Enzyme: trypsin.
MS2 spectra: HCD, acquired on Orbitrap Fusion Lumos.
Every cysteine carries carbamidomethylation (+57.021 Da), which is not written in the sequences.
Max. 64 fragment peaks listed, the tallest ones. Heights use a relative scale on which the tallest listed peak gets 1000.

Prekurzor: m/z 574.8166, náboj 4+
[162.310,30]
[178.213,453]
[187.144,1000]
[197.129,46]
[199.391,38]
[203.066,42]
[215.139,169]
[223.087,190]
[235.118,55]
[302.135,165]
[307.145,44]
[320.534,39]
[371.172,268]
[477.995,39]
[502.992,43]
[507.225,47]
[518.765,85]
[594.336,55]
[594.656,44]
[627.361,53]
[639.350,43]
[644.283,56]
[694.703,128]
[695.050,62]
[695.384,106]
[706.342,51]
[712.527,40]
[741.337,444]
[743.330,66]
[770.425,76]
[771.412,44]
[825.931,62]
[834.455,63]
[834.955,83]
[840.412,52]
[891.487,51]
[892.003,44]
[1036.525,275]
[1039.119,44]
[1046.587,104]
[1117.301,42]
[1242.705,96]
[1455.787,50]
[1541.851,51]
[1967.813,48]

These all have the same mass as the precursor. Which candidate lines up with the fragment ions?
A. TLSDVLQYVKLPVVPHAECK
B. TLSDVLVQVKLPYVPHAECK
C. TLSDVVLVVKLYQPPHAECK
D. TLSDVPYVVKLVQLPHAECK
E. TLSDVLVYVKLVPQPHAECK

The answer is A, TLSDVLQYVKLPVVPHAECK.

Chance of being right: 99%
Interpreted peaks: a2 (187.144); y6 (741.337); y9 (1036.525); y6^2+ (371.172); b2 (215.139); int. SDV (302.135); y18^3+ (694.703); b11-18 (1242.705); y9^2+ (518.765); y14^2+ isotope (834.955); y13^2+ (770.425); y14^2+ (834.455); y14-17^2+ (825.931); y5 (644.283); y15^3+ (594.336); int. PH (235.118); y16^3+ (627.361); y7 (840.412); y4 (507.225); b2-18 (197.129); y2 (307.145); y11^2+ (639.350); int. SD (203.066)